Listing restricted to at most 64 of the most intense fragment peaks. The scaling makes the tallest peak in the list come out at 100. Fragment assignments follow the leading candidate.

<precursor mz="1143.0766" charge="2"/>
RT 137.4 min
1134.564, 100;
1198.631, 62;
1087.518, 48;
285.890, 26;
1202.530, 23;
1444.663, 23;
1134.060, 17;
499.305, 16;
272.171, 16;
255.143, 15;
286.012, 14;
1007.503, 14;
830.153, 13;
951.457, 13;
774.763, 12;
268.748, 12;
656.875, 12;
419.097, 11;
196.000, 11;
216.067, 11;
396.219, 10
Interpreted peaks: {"y2": 272.171, "y4": 499.305, "y9": 1087.518, "y10": 1202.530, "y12": 1444.663, "b10": 1198.631, "b17 2+": 1007.503, "y2-NH3": 255.143, "parent-H2O 2+": 1134.060, "parent-NH3 2+": 1134.564}
Proposed sequence: RLEIISEIEDEIC(+57.02)GENIPR (90%)
Chemical formula: C96H161N27O35S
Intensity explained: 70%
Bonds covered: 5 of 18
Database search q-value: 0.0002
Order taken from the database: R1-E7, I8-E9, E11-E15, N16-I17, P18-R19

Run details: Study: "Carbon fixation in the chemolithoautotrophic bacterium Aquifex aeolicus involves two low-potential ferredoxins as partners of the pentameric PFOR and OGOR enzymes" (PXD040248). Species sampled: Aquifex aeolicus. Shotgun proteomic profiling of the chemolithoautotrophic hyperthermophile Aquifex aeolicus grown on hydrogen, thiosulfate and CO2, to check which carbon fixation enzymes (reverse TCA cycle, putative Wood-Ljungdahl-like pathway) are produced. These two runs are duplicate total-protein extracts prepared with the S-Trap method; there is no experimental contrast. Proteins were cut into peptides with trypsin. These are HCD spectra acquired on Q Exactive.